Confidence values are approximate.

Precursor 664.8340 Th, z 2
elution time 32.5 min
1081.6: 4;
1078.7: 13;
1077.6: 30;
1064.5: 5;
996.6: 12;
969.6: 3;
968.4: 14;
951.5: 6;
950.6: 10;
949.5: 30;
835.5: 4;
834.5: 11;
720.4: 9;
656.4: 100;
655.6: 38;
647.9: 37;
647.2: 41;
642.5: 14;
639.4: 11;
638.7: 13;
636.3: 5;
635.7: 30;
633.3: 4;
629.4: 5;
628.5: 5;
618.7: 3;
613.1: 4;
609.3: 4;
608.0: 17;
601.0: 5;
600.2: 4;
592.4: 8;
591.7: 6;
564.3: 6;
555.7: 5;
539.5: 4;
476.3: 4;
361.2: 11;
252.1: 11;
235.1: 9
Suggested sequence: NHKDNPFDLTK
Confidence: 99%
Modifications: none
Elemental formula: C58H89N17O19
Calculated mass: 1327.6521 Da
Precursor error: +1.0 ppm
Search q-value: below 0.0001
Observed mass: 1327.653 Da
Residues the ladder does not order: P6-F7, T10-K11
Fragment assignments:
1081.6: 4 [b9];
1078.7: 13 [y9 M+1];
1077.6: 30 [y9];
1064.5: 5 [b9-NH3];
996.6: 12 [n/a];
969.6: 3 [b8 M+1];
968.4: 14 [b8];
951.5: 6 [n/a];
950.6: 10 [y8 M+1];
949.5: 30 [y8];
835.5: 4 [n/a];
834.5: 11 [y7];
720.4: 9 [y6];
656.4: 100 [n/a];
655.6: 38 [p-H2O 2+];
647.9: 37 [n/a];
647.2: 41 [n/a];
642.5: 14 [n/a];
639.4: 11 [n/a];
638.7: 13 [n/a];
636.3: 5 [n/a];
635.7: 30 [n/a];
633.3: 4 [n/a];
629.4: 5 [n/a];
628.5: 5 [n/a];
618.7: 3 [n/a];
613.1: 4 [n/a];
609.3: 4 [b5];
608.0: 17 [y10 2+];
601.0: 5 [n/a];
600.2: 4 [n/a];
592.4: 8 [n/a];
591.7: 6 [n/a];
564.3: 6 [n/a];
555.7: 5 [n/a];
539.5: 4 [y9 2+];
476.3: 4 [y4];
361.2: 11 [y3];
252.1: 11 [b2];
235.1: 9 [b2-NH3]

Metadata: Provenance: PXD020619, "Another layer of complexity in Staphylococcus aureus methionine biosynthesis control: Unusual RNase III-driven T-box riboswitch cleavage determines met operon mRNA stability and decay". Source organism: Staphylococcus aureus subsp. aureus str. Newman. Protein digestion was performed with trypsin. The spectra were recorded with CID fragmentation. Expect fragment mass errors of up to 0.5 m/z.